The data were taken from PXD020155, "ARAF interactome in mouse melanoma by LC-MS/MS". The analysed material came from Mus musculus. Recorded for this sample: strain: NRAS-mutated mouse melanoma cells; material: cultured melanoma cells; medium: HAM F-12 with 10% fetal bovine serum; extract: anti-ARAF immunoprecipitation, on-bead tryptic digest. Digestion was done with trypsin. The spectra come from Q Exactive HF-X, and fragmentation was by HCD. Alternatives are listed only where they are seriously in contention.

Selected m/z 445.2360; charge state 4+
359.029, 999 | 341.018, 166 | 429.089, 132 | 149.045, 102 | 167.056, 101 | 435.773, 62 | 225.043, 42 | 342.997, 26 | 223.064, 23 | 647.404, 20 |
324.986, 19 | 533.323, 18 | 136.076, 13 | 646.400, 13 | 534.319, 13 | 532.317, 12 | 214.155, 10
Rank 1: SVQVPIYDFTTHSRK (low)
What each peak is: imm. Y at 136.08